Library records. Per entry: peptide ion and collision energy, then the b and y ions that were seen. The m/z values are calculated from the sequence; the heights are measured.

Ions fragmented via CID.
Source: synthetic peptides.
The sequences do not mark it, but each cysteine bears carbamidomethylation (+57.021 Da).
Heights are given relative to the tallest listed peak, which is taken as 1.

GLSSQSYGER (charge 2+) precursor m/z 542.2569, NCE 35
BEGIN PEAKS
171.113,"0.084" [b2+]
175.119,"0.054" [y1+]
258.145,"0.125" [b3+]
304.162,"0.044" [y2+]
306.143,"0.001" [y5++]
345.177,"0.027" [b4+]
361.183,"0.323" [y3+]
370.172,"0.074" [y6++]
413.688,"0.045" [y7++]
457.204,"0.494" [y8++]
473.235,"0.174" [b5+]
513.746,"0.056" [y9++]
524.246,"1.000" [y4+]
560.267,"0.066" [b6+]
611.278,"0.564" [y5+]
723.331,"0.102" [b7+]
739.337,"0.232" [y6+]
780.352,"0.025" [b8+]
826.369,"0.275" [y7+]
909.395,"0.064" [b9+]
913.401,"0.484" [y8+]
END PEAKS

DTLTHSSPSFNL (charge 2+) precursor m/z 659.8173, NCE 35
BEGIN PEAKS
217.082,"0.013" [b2+]
246.145,"0.088" [y2+]
328.156,"0.003" [b6++]
330.166,"0.015" [b3+]
393.213,"0.040" [y3+]
420.198,"0.001" [b8++]
431.214,"0.014" [b4+]
480.245,"0.024" [y4+]
495.238,"0.002" [y9++]
537.249,"0.076" [b10++]
551.780,"0.049" [y10++]
568.273,"0.051" [b5+]
577.298,"0.540" [y5+]
594.270,"1.000" [b11++]
602.304,"0.048" [y11++]
655.305,"0.002" [b6+]
742.337,"0.510" [b7+]
751.362,"0.019" [y7+]
839.389,"0.018" [b8+]
888.421,"0.016" [y8+]
926.421,"0.105" [b9+]
989.469,"0.044" [y9+]
1073.490,"0.322" [b10+]
1102.553,"0.012" [y10+]
1187.533,"0.022" [b11+]
END PEAKS

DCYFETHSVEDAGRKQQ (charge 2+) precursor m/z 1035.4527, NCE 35
BEGIN PEAKS
403.230,"0.032" [y3+]
439.128,"0.028" [b3+]
466.233,"0.004" [y8++]
520.693,"0.002" [b8++]
559.283,"0.052" [y10++]
559.331,"0.052" [y4+]
570.227,"0.006" [b9++]
586.197,"0.024" [b4+]
616.353,"0.052" [y5+]
627.813,"0.044" [y11++]
678.337,"0.092" [y12++]
687.390,"0.785" [y6+]
692.262,"0.020" [b11++]
715.239,"0.040" [b5+]
727.780,"0.005" [b12++]
742.858,"0.032" [y13++]
756.291,"0.029" [b13++]
802.417,"0.216" [y7+]
816.287,"0.149" [b6+]
816.392,"0.149" [y14++]
834.341,"0.056" [b14++]
897.924,"0.300" [y15++]
898.389,"0.300" [b15++]
931.459,"0.248" [y8+]
953.346,"0.473" [b7+]
962.418,"0.372" [b16++]
977.939,"1.000" [y16++]
1030.528,"0.002" [y9+]
1040.378,"0.038" [b8+]
1117.560,"0.362" [y10+]
1139.446,"0.086" [b9+]
1254.619,"0.253" [y11+]
1268.489,"0.181" [b10+]
1355.666,"0.214" [y12+]
1383.516,"0.459" [b11+]
1454.553,"0.051" [b12+]
1484.709,"0.054" [y13+]
1511.574,"0.020" [b13+]
1631.777,"0.021" [y14+]
1667.675,"0.068" [b14+]
1794.841,"0.009" [y15+]
1795.770,"0.031" [b15+]
1923.829,"0.001" [b16+]
1954.871,"0.001" [y16+]
END PEAKS

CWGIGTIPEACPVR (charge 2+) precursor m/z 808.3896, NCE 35
BEGIN PEAKS
274.187,"0.004" [y2+]
347.117,"0.052" [b2+]
371.240,"0.045" [y3+]
404.139,"0.142" [b3+]
414.705,"0.006" [y7++]
471.247,"0.004" [y8++]
517.223,"0.096" [b4+]
531.271,"0.066" [y4+]
550.282,"0.007" [y10++]
574.244,"0.031" [b5+]
602.308,"0.049" [y5+]
635.335,"0.015" [y12++]
675.292,"0.047" [b6+]
728.374,"0.020" [y13++]
731.350,"0.029" [y6+]
788.376,"0.251" [b7+]
828.403,"1.000" [y7+]
885.429,"0.008" [b8+]
941.487,"0.135" [y8+]
1014.471,"0.016" [b9+]
1042.535,"0.079" [y9+]
1085.508,"0.030" [b10+]
1099.556,"0.385" [y10+]
1212.641,"0.039" [y11+]
1245.539,"0.028" [b11+]
1269.662,"0.123" [y12+]
1342.592,"0.008" [b12+]
1441.660,"0.015" [b13+]
END PEAKS

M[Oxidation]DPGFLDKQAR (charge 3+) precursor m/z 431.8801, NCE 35
BEGIN PEAKS
123.582,"0.001" [y2++]
175.119,"0.018" [y1+]
187.611,"0.004" [y3++]
246.156,"0.043" [y2+]
251.658,"0.046" [y4++]
263.070,"0.132" [b2+]
309.172,"0.014" [y5++]
360.122,"0.010" [b3+]
365.714,"0.041" [y6++]
374.215,"0.040" [y3+]
417.144,"0.026" [b4+]
439.248,"0.023" [y7++]
467.759,"0.078" [y8++]
502.310,"0.021" [y4+]
516.285,"1.000" [y9++]
524.742,"0.007" [b9++]
560.261,"0.014" [b10++]
564.212,"0.015" [b5+]
573.799,"0.188" [y10++]
617.337,"0.015" [y5+]
677.296,"0.005" [b6+]
730.421,"0.004" [y6+]
792.323,"0.007" [b7+]
877.489,"0.001" [y7+]
920.418,"0.001" [b8+]
934.510,"0.001" [y8+]
END PEAKS

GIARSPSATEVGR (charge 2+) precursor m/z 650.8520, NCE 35
BEGIN PEAKS
232.140,"0.054" [y2+]
242.150,"0.032" [b3+]
331.209,"0.565" [y3+]
335.188,"0.004" [b7++]
360.188,"0.001" [y7++]
398.251,"0.277" [b4+]
408.714,"0.052" [y8++]
421.230,"0.013" [b9++]
452.230,"0.033" [y9++]
460.251,"0.053" [y4+]
485.283,"0.209" [b5+]
530.281,"0.065" [y10++]
535.285,"0.043" [b11++]
561.299,"0.120" [y5+]
563.796,"0.025" [b12++]
565.799,"0.099" [y11++]
582.336,"0.032" [b6+]
622.341,"0.047" [y12++]
632.336,"0.193" [y6+]
669.368,"0.039" [b7+]
719.368,"0.088" [y7+]
740.405,"0.114" [b8+]
816.421,"0.929" [y8+]
841.453,"0.110" [b9+]
903.453,"0.860" [y9+]
970.495,"1.000" [b10+]
1059.554,"0.005" [y10+]
1069.564,"0.209" [b11+]
1126.585,"0.248" [b12+]
1130.591,"0.004" [y11+]
END PEAKS

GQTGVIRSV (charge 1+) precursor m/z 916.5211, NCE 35
BEGIN PEAKS
287.135,"0.007" [b3+]
344.156,"0.084" [b4+]
361.219,"0.066" [y3+]
443.225,"0.144" [b5+]
474.303,"0.075" [y4+]
556.309,"0.146" [b6+]
573.372,"0.028" [y5+]
630.393,"0.186" [y6+]
712.410,"1.000" [b7+]
731.441,"0.165" [y7+]
799.442,"0.373" [b8+]
859.500,"0.036" [y8+]
END PEAKS

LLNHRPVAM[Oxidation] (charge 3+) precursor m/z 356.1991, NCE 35
BEGIN PEAKS
166.053,"0.132" [y1+]
227.175,"0.035" [b2+]
237.090,"0.046" [y2+]
239.642,"0.006" [b4++]
295.160,"0.001" [y5++]
317.693,"0.029" [b5++]
341.218,"0.007" [b3+]
363.689,"0.007" [y6++]
366.219,"0.004" [b6++]
415.753,"0.173" [b7++]
420.711,"0.220" [y7++]
433.212,"0.016" [y4+]
451.272,"1.000" [b8++]
477.253,"0.152" [y8++]
478.277,"0.061" [b4+]
589.313,"0.004" [y5+]
634.378,"0.002" [b5+]
726.372,"0.001" [y6+]
END PEAKS

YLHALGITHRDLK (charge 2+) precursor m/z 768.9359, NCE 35
BEGIN PEAKS
260.197,"0.106" [y2+]
277.155,"0.015" [b2+]
328.182,"0.002" [b6++]
375.224,"0.042" [y3+]
385.219,"0.005" [y6++]
414.214,"0.305" [b3+]
435.248,"0.026" [b8++]
470.272,"0.008" [y8++]
485.251,"0.343" [b4+]
531.325,"0.143" [y4+]
562.333,"0.055" [y10++]
581.828,"0.067" [b10++]
598.335,"0.492" [b5+]
630.862,"0.963" [y11++]
639.341,"0.830" [b11++]
655.356,"0.287" [b6+]
668.384,"0.224" [y5+]
687.404,"0.152" [y12++]
695.883,"0.917" [b12++]
869.488,"0.106" [b8+]
882.516,"0.155" [y7+]
939.537,"1.000" [y8+]
1006.547,"0.070" [b9+]
1052.621,"0.585" [y9+]
1123.658,"0.439" [y10+]
1162.648,"0.075" [b10+]
1260.717,"0.069" [y11+]
1277.675,"0.452" [b11+]
1373.801,"0.003" [y12+]
1390.759,"0.025" [b12+]
END PEAKS

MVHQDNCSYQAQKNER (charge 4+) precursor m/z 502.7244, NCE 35
BEGIN PEAKS
175.119,"0.011" [y1+]
225.458,"0.001" [y5+++]
231.116,"0.016" [b2+]
248.620,"0.005" [b4++]
249.137,"0.001" [y6+++]
273.653,"0.007" [y4++]
291.823,"0.008" [y7+++]
304.162,"0.004" [y2+]
306.134,"0.027" [b5++]
346.177,"0.044" [y8+++]
363.155,"0.138" [b6++]
368.175,"0.027" [b3+]
373.201,"0.029" [y6++]
375.188,"0.021" [y9+++]
437.230,"0.096" [y7++]
443.171,"0.134" [b7++]
486.687,"0.148" [b8++]
496.234,"0.083" [b4+]
518.762,"0.445" [y8++]
530.898,"0.006" [b13+++]
546.299,"0.024" [y4+]
547.574,"0.029" [y13+++]
562.278,"1.000" [y9++]
568.218,"0.010" [b9++]
611.261,"0.050" [b5+]
626.283,"0.290" [y15+++]
632.248,"0.028" [b10++]
642.294,"0.413" [y10++]
667.766,"0.008" [b11++]
674.358,"0.068" [y5+]
699.315,"0.045" [y11++]
725.304,"0.062" [b6+]
745.395,"0.012" [y6+]
756.828,"0.007" [y12++]
820.858,"0.017" [y13++]
873.454,"0.005" [y7+]
885.334,"0.004" [b7+]
972.366,"0.006" [b8+]
1036.517,"0.001" [y8+]
1135.430,"0.001" [b9+]
END PEAKS

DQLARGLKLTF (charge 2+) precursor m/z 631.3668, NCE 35
BEGIN PEAKS
244.093,"0.188" [b2+]
267.134,"0.191" [y2+]
311.202,"0.004" [y5++]
321.172,"0.002" [b6++]
357.177,"0.071" [b3+]
377.714,"0.010" [b7++]
380.218,"0.048" [y3+]
417.763,"0.023" [y7++]
428.214,"0.026" [b4+]
441.761,"0.064" [b8++]
453.282,"0.017" [y8++]
498.303,"1.000" [b9++]
508.313,"0.156" [y4+]
509.824,"0.117" [y9++]
548.827,"0.656" [b10++]
573.853,"0.894" [y10++]
584.315,"0.132" [b5+]
621.397,"0.023" [y5+]
641.337,"0.032" [b6+]
678.419,"0.040" [y6+]
754.421,"0.629" [b7+]
834.520,"0.085" [y7+]
882.516,"0.751" [b8+]
905.557,"0.139" [y8+]
995.600,"0.366" [b9+]
1018.641,"0.094" [y9+]
1096.647,"0.010" [b10+]
END PEAKS

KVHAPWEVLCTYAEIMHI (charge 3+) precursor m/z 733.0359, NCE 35
BEGIN PEAKS
228.171,"0.014" [b2+]
257.146,"0.028" [y4++]
267.163,"0.013" [b5++]
269.161,"0.204" [y2+]
357.186,"0.075" [y6++]
360.203,"0.487" [b6++]
365.230,"0.069" [b3+]
400.201,"0.139" [y3+]
424.724,"0.102" [b7++]
436.267,"0.111" [b4+]
438.718,"0.059" [y7++]
474.259,"0.591" [b8++]
489.242,"0.140" [y8++]
513.285,"0.322" [y4+]
530.801,"0.699" [b9++]
533.319,"0.041" [b5+]
569.257,"0.298" [y9++]
610.816,"0.836" [b10++]
625.799,"0.372" [y10++]
642.328,"0.454" [y5+]
661.340,"0.540" [b11++]
675.333,"0.347" [y11++]
713.365,"1.000" [y6+]
719.399,"0.266" [b6+]
742.871,"0.114" [b12++]
778.390,"0.700" [b13++]
832.894,"0.121" [y13++]
842.911,"0.410" [b14++]
848.441,"0.172" [b7+]
876.428,"0.514" [y7+]
881.421,"0.193" [y14++]
899.453,"0.552" [b15++]
916.939,"0.155" [y15++]
947.510,"0.285" [b8+]
964.974,"0.543" [b16++]
977.476,"0.828" [y8+]
985.469,"0.174" [y16++]
1033.503,"0.408" [b17++]
1035.003,"0.284" [y17++]
1060.594,"0.251" [b9+]
1137.507,"0.445" [y9+]
1220.625,"0.116" [b10+]
1250.591,"0.098" [y10+]
1321.672,"0.015" [b11+]
1349.659,"0.017" [y11+]
END PEAKS

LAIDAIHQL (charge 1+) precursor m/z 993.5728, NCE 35
BEGIN PEAKS
298.213,"0.003" [b3+]
397.219,"0.333" [y3+]
413.239,"0.017" [b4+]
484.277,"0.102" [b5+]
510.303,"0.050" [y4+]
581.341,"0.099" [y5+]
597.361,"0.063" [b6+]
696.367,"0.067" [y6+]
734.420,"0.551" [b7+]
809.452,"0.079" [y7+]
862.478,"1.000" [b8+]
880.489,"0.044" [y8+]
END PEAKS